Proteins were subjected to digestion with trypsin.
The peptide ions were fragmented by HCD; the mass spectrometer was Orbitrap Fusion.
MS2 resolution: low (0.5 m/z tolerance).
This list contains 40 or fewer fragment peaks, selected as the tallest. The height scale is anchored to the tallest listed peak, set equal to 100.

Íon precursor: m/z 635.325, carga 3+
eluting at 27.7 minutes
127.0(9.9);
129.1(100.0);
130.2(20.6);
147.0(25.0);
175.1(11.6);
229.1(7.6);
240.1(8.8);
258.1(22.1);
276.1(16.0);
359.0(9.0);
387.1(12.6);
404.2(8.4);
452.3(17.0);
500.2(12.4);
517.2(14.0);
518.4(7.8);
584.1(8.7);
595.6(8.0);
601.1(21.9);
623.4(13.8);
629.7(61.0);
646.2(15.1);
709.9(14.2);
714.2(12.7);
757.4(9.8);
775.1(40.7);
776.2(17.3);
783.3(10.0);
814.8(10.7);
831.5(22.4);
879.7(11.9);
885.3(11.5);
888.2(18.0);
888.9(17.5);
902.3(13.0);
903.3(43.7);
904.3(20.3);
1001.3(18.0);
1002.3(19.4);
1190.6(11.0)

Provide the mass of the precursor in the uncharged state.
(m/z − 1.00728) × 3 = 1902.953 Da.

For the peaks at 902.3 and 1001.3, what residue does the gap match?
Delta = 99.0; match: valine (V) (residue mass 99.1).

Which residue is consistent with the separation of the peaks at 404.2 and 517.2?
Measured gap 113.0 versus residue mass 113.1: a match to leucine or isoleucine (L/I).

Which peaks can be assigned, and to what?
- y(1)-18, 129.1
- b(11)^2, 629.7
- y(7), 903.3
- y(6), 775.1
- y(1), 147.0
- y(14)^2, 831.5
- y(2)-18, 258.1
- b(5), 601.1
- y(7) isotope, 904.3
- y(8), 1002.3
- b(9), 1001.3
- y(15)^2, 888.2
- y(6) isotope, 776.2
- y(2), 276.1
- y(5), 646.2
- y(12)^2, 709.9
- y(4), 517.2
- b(8), 902.3
- b(6), 714.2
- y(3)-17, 387.1
- y(4)-17, 500.2
- y(7)-18 or b(8)-17, 885.3
- y(10), 1190.6
- b(14)^2, 814.8
- b(7)-18, 783.3
- b(5)-17, 584.1
- y(3), 404.2
- y(10)^2, 595.6

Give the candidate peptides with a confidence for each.
KNNEDLSTVKEELQEK [0.99]

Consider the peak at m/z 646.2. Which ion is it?
m/z 646.2 corresponds to y(5), i.e. the last 5 residues (ELQEK), charge 1+.

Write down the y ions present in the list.
y1, y2, y3, y4, y5, y6, y7, y8, y10, y12, y14 and y15.